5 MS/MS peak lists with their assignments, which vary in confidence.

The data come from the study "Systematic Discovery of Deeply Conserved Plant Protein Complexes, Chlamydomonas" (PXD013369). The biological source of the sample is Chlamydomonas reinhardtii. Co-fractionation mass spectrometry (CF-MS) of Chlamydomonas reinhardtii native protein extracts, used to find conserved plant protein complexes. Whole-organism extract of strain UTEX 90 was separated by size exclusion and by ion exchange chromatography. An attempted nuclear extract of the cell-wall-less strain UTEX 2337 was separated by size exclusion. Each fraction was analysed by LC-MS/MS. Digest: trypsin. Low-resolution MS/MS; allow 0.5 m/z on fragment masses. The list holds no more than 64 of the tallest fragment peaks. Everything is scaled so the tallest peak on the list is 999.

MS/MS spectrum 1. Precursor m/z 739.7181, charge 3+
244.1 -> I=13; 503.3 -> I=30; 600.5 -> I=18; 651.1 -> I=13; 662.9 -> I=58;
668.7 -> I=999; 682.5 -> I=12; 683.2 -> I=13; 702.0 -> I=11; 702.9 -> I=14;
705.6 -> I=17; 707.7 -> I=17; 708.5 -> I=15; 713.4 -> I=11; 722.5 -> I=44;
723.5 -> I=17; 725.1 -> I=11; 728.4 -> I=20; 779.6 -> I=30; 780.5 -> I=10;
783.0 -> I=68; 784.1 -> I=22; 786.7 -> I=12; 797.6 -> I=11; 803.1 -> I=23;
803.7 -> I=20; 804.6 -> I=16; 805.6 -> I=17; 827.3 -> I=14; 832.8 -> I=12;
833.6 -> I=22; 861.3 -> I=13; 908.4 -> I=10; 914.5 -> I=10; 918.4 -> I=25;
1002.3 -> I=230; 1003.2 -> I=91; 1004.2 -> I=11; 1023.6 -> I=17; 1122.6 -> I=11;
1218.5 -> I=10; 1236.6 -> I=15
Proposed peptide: LTPANYIGNAAQQATSLPHHL [0.90]
Calculated monoisotopic mass: 2216.1338 Da
Neutral mass: 2216.132 Da
Matched peaks:
244.1 -> I=13 "?"; 503.3 -> I=30 "y4+"; 600.5 -> I=18 "?"; 651.1 -> I=13 "?"; 662.9 -> I=58 "?";
668.7 -> I=999 "y19+++"; 682.5 -> I=12 "?"; 683.2 -> I=13 "?"; 702.0 -> I=11 "?"; 702.9 -> I=14 "?";
705.6 -> I=17 "?"; 707.7 -> I=17 "?"; 708.5 -> I=15 "?"; 713.4 -> I=11 "?"; 722.5 -> I=44 "?";
723.5 -> I=17 "?"; 725.1 -> I=11 "?"; 728.4 -> I=20 "?"; 779.6 -> I=30 "y15++"; 780.5 -> I=10 "?";
783.0 -> I=68 "?"; 784.1 -> I=22 "?"; 786.7 -> I=12 "?"; 797.6 -> I=11 "?"; 803.1 -> I=23 "?";
803.7 -> I=20 "?"; 804.6 -> I=16 "?"; 805.6 -> I=17 "?"; 827.3 -> I=14 "?"; 832.8 -> I=12 "?";
833.6 -> I=22 "?"; 861.3 -> I=13 "?"; 908.4 -> I=10 "?"; 914.5 -> I=10 "?"; 918.4 -> I=25 "y17++";
1002.3 -> I=230 "y19++"; 1003.2 -> I=91 "?"; 1004.2 -> I=11 "?"; 1023.6 -> I=17 "?"; 1122.6 -> I=11 "?";
1218.5 -> I=10 "?"; 1236.6 -> I=15 "?"

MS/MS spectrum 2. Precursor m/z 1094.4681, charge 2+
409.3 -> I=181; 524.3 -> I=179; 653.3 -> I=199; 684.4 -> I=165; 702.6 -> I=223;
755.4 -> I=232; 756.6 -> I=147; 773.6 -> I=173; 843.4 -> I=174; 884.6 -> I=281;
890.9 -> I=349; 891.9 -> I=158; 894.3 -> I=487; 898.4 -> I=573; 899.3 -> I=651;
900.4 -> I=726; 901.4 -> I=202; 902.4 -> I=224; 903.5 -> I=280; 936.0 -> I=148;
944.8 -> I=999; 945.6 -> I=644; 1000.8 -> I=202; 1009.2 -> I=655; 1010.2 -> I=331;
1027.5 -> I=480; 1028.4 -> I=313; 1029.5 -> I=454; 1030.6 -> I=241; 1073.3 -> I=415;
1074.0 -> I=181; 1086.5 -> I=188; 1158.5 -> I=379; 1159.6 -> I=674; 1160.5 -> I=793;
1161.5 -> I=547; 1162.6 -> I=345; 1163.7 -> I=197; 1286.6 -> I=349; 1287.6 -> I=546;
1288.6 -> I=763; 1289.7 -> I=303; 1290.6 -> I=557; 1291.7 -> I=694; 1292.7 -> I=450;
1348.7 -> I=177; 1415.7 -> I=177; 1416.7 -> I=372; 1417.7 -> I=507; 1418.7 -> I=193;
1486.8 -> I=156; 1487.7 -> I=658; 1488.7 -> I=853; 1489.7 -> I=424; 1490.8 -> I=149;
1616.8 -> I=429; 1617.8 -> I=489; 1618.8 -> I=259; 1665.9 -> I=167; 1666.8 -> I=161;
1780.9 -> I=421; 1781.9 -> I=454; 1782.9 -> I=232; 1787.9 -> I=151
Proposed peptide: TAETGLEAEKMEGGMEDMMK [0.90]
Calculated monoisotopic mass: 2186.9204 Da
Neutral mass: 2186.922 Da
Matched peaks:
409.3 -> I=181 "y3+"; 524.3 -> I=179 "y4+"; 653.3 -> I=199 "y5+"; 684.4 -> I=165 "b7-H2O+"; 702.6 -> I=223 "b7+";
755.4 -> I=232 "b8-H2O+"; 756.6 -> I=147 "b8-H2O+ 13C"; 773.6 -> I=173 "b8+"; 843.4 -> I=174 "?"; 884.6 -> I=281 "b9-H2O+ or y16-H2O++";
890.9 -> I=349 "?"; 891.9 -> I=158 "?"; 894.3 -> I=487 "?"; 898.4 -> I=573 "y8+"; 899.3 -> I=651 "?";
900.4 -> I=726 "?"; 901.4 -> I=202 "?"; 902.4 -> I=224 "b9+"; 903.5 -> I=280 "?"; 936.0 -> I=148 "?";
944.8 -> I=999 "?"; 945.6 -> I=644 "?"; 1000.8 -> I=202 "?"; 1009.2 -> I=655 "?"; 1010.2 -> I=331 "?";
1027.5 -> I=480 "y9+"; 1028.4 -> I=313 "y9+ 13C"; 1029.5 -> I=454 "?"; 1030.6 -> I=241 "?"; 1073.3 -> I=415 "?";
1074.0 -> I=181 "?"; 1086.5 -> I=188 "?"; 1158.5 -> I=379 "y10+"; 1159.6 -> I=674 "?"; 1160.5 -> I=793 "?";
1161.5 -> I=547 "?"; 1162.6 -> I=345 "?"; 1163.7 -> I=197 "?"; 1286.6 -> I=349 "y11+"; 1287.6 -> I=546 "?";
1288.6 -> I=763 "?"; 1289.7 -> I=303 "?"; 1290.6 -> I=557 "b12+"; 1291.7 -> I=694 "?"; 1292.7 -> I=450 "?";
1348.7 -> I=177 "?"; 1415.7 -> I=177 "y12+"; 1416.7 -> I=372 "?"; 1417.7 -> I=507 "?"; 1418.7 -> I=193 "?";
1486.8 -> I=156 "y13+"; 1487.7 -> I=658 "?"; 1488.7 -> I=853 "?"; 1489.7 -> I=424 "?"; 1490.8 -> I=149 "?";
1616.8 -> I=429 "?"; 1617.8 -> I=489 "?"; 1618.8 -> I=259 "?"; 1665.9 -> I=167 "?"; 1666.8 -> I=161 "?";
1780.9 -> I=421 "?"; 1781.9 -> I=454 "?"; 1782.9 -> I=232 "?"; 1787.9 -> I=151 "?"

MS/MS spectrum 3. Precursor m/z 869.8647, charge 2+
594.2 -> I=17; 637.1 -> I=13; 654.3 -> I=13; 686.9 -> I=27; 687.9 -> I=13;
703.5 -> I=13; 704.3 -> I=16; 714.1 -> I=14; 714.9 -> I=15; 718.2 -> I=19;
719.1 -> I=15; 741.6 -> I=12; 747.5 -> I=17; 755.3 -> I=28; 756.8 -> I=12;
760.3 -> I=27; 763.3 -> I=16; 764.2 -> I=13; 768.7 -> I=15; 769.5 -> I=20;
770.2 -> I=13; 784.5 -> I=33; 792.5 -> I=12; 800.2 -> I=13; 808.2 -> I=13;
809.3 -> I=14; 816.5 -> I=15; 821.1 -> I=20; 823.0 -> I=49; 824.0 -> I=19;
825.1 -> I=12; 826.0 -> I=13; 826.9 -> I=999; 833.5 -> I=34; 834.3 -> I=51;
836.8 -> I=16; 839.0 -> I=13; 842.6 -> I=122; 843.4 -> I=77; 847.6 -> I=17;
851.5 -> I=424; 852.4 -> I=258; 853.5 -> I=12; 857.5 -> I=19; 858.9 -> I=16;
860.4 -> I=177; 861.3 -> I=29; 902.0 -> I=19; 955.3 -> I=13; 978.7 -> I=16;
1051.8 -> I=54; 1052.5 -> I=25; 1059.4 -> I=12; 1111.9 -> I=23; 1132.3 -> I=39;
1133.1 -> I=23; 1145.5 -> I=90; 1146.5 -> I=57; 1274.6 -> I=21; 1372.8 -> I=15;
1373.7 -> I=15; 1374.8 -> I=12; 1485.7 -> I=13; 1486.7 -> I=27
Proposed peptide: YDGEEPTYFFNDGGK [0.90]
Calculated monoisotopic mass: 1737.7158 Da
Neutral mass: 1737.715 Da
Matched peaks:
594.2 -> I=17 "?"; 637.1 -> I=13 "?"; 654.3 -> I=13 "?"; 686.9 -> I=27 "?"; 687.9 -> I=13 "?";
703.5 -> I=13 "?"; 704.3 -> I=16 "?"; 714.1 -> I=14 "?"; 714.9 -> I=15 "?"; 718.2 -> I=19 "?";
719.1 -> I=15 "?"; 741.6 -> I=12 "?"; 747.5 -> I=17 "?"; 755.3 -> I=28 "?"; 756.8 -> I=12 "?";
760.3 -> I=27 "?"; 763.3 -> I=16 "?"; 764.2 -> I=13 "?"; 768.7 -> I=15 "?"; 769.5 -> I=20 "?";
770.2 -> I=13 "?"; 784.5 -> I=33 "y7+"; 792.5 -> I=12 "?"; 800.2 -> I=13 "?"; 808.2 -> I=13 "?";
809.3 -> I=14 "?"; 816.5 -> I=15 "?"; 821.1 -> I=20 "?"; 823.0 -> I=49 "?"; 824.0 -> I=19 "?";
825.1 -> I=12 "?"; 826.0 -> I=13 "?"; 826.9 -> I=999 "?"; 833.5 -> I=34 "?"; 834.3 -> I=51 "?";
836.8 -> I=16 "?"; 839.0 -> I=13 "?"; 842.6 -> I=122 "?"; 843.4 -> I=77 "?"; 847.6 -> I=17 "?";
851.5 -> I=424 "?"; 852.4 -> I=258 "?"; 853.5 -> I=12 "?"; 857.5 -> I=19 "?"; 858.9 -> I=16 "?";
860.4 -> I=177 "p-H2O++"; 861.3 -> I=29 "?"; 902.0 -> I=19 "?"; 955.3 -> I=13 "?"; 978.7 -> I=16 "?";
1051.8 -> I=54 "?"; 1052.5 -> I=25 "?"; 1059.4 -> I=12 "?"; 1111.9 -> I=23 "?"; 1132.3 -> I=39 "?";
1133.1 -> I=23 "?"; 1145.5 -> I=90 "y10+"; 1146.5 -> I=57 "y10+ 13C"; 1274.6 -> I=21 "y11+"; 1372.8 -> I=15 "?";
1373.7 -> I=15 "?"; 1374.8 -> I=12 "?"; 1485.7 -> I=13 "?"; 1486.7 -> I=27 "?"

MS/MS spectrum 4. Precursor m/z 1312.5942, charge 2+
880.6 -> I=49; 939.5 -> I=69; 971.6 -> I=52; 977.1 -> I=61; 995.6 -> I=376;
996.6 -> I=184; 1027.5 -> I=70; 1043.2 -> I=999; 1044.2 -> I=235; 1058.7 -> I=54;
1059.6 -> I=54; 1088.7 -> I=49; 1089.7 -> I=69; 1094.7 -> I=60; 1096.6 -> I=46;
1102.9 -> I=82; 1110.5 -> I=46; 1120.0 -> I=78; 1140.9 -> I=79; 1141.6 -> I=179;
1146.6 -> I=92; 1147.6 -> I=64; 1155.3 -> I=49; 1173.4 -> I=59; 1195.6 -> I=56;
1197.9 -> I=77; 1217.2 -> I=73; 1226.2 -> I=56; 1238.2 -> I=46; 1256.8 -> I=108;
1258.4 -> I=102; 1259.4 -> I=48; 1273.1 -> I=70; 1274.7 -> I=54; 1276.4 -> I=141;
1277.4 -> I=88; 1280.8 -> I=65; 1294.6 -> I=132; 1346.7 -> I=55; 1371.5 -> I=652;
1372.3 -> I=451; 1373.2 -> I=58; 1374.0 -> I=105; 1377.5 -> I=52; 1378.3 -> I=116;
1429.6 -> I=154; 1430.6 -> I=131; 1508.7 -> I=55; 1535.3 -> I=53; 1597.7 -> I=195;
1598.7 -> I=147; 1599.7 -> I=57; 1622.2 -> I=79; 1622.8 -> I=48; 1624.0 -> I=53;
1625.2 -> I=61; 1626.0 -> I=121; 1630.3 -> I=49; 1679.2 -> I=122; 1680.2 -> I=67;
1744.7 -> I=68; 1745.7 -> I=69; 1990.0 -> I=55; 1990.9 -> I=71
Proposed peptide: DDLPVPGGEFPAPADGEEAAAGDAEAR [0.90]
Calculated monoisotopic mass: 2623.1674 Da
Neutral mass: 2623.174 Da
Matched peaks:
880.6 -> I=49 "b9+"; 939.5 -> I=69 "?"; 971.6 -> I=52 "?"; 977.1 -> I=61 "?"; 995.6 -> I=376 "?";
996.6 -> I=184 "?"; 1027.5 -> I=70 "b10+"; 1043.2 -> I=999 "y22++"; 1044.2 -> I=235 "?"; 1058.7 -> I=54 "?";
1059.6 -> I=54 "?"; 1088.7 -> I=49 "?"; 1089.7 -> I=69 "y11+"; 1094.7 -> I=60 "?"; 1096.6 -> I=46 "a11+";
1102.9 -> I=82 "?"; 1110.5 -> I=46 "?"; 1120.0 -> I=78 "?"; 1140.9 -> I=79 "?"; 1141.6 -> I=179 "?";
1146.6 -> I=92 "y12+"; 1147.6 -> I=64 "y12+ 13C"; 1155.3 -> I=49 "?"; 1173.4 -> I=59 "?"; 1195.6 -> I=56 "b12+";
1197.9 -> I=77 "?"; 1217.2 -> I=73 "?"; 1226.2 -> I=56 "?"; 1238.2 -> I=46 "?"; 1256.8 -> I=108 "?";
1258.4 -> I=102 "?"; 1259.4 -> I=48 "?"; 1273.1 -> I=70 "?"; 1274.7 -> I=54 "b13-H2O+"; 1276.4 -> I=141 "?";
1277.4 -> I=88 "?"; 1280.8 -> I=65 "?"; 1294.6 -> I=132 "?"; 1346.7 -> I=55 "?"; 1371.5 -> I=652 "?";
1372.3 -> I=451 "?"; 1373.2 -> I=58 "?"; 1374.0 -> I=105 "?"; 1377.5 -> I=52 "?"; 1378.3 -> I=116 "?";
1429.6 -> I=154 "y15+"; 1430.6 -> I=131 "y15+ 13C"; 1508.7 -> I=55 "?"; 1535.3 -> I=53 "?"; 1597.7 -> I=195 "y17+";
1598.7 -> I=147 "y17+ 13C"; 1599.7 -> I=57 "?"; 1622.2 -> I=79 "?"; 1622.8 -> I=48 "?"; 1624.0 -> I=53 "?";
1625.2 -> I=61 "?"; 1626.0 -> I=121 "?"; 1630.3 -> I=49 "?"; 1679.2 -> I=122 "?"; 1680.2 -> I=67 "?";
1744.7 -> I=68 "y18+"; 1745.7 -> I=69 "y18+ 13C"; 1990.0 -> I=55 "?"; 1990.9 -> I=71 "?"

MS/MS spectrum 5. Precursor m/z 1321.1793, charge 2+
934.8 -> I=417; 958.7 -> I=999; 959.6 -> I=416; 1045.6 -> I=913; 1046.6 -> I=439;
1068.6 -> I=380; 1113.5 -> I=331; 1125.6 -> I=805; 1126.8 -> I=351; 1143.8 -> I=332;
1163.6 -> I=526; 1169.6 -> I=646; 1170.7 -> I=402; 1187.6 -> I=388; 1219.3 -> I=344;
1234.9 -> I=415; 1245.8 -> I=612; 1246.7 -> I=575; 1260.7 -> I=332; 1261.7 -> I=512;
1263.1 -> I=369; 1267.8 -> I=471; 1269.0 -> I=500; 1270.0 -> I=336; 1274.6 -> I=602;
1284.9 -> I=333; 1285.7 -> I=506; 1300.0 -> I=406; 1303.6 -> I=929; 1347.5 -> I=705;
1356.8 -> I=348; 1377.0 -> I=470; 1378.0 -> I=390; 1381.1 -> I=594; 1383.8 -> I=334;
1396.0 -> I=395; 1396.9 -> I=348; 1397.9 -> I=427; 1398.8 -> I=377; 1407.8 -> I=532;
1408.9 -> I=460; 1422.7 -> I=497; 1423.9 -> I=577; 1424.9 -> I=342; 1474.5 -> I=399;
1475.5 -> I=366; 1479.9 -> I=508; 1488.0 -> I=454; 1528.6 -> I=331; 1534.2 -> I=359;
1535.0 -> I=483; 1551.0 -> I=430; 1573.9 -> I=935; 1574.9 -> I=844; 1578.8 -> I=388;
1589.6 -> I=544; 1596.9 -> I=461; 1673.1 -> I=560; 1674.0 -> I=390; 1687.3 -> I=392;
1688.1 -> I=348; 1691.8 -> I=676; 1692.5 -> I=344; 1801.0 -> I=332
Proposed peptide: IGASPDGSNAVVSLQSLSPADFNAVPK [0.60]; else anything else [0.40]
Neutral mass: 2640.344 Da
Matched peaks:
934.8 -> I=417 "?"; 958.7 -> I=999 "y9+"; 959.6 -> I=416 "y9+ 13C"; 1045.6 -> I=913 "y10+"; 1046.6 -> I=439 "y10+ 13C";
1068.6 -> I=380 "b12+"; 1113.5 -> I=331 "?"; 1125.6 -> I=805 "?"; 1126.8 -> I=351 "?"; 1143.8 -> I=332 "?";
1163.6 -> I=526 "?"; 1169.6 -> I=646 "?"; 1170.7 -> I=402 "?"; 1187.6 -> I=388 "?"; 1219.3 -> I=344 "?";
1234.9 -> I=415 "?"; 1245.8 -> I=612 "y12+"; 1246.7 -> I=575 "y12+ 13C"; 1260.7 -> I=332 "?"; 1261.7 -> I=512 "?";
1263.1 -> I=369 "?"; 1267.8 -> I=471 "?"; 1269.0 -> I=500 "?"; 1270.0 -> I=336 "?"; 1274.6 -> I=602 "?";
1284.9 -> I=333 "?"; 1285.7 -> I=506 "?"; 1300.0 -> I=406 "?"; 1303.6 -> I=929 "?"; 1347.5 -> I=705 "?";
1356.8 -> I=348 "?"; 1377.0 -> I=470 "?"; 1378.0 -> I=390 "?"; 1381.1 -> I=594 "?"; 1383.8 -> I=334 "?";
1396.0 -> I=395 "?"; 1396.9 -> I=348 "?"; 1397.9 -> I=427 "?"; 1398.8 -> I=377 "?"; 1407.8 -> I=532 "?";
1408.9 -> I=460 "?"; 1422.7 -> I=497 "?"; 1423.9 -> I=577 "?"; 1424.9 -> I=342 "?"; 1474.5 -> I=399 "?";
1475.5 -> I=366 "?"; 1479.9 -> I=508 "?"; 1488.0 -> I=454 "?"; 1528.6 -> I=331 "?"; 1534.2 -> I=359 "?";
1535.0 -> I=483 "?"; 1551.0 -> I=430 "?"; 1573.9 -> I=935 "y15+"; 1574.9 -> I=844 "y15+ 13C"; 1578.8 -> I=388 "?";
1589.6 -> I=544 "?"; 1596.9 -> I=461 "b17+"; 1673.1 -> I=560 "y16+"; 1674.0 -> I=390 "y16+ 13C"; 1687.3 -> I=392 "?";
1688.1 -> I=348 "?"; 1691.8 -> I=676 "?"; 1692.5 -> I=344 "?"; 1801.0 -> I=332 "?"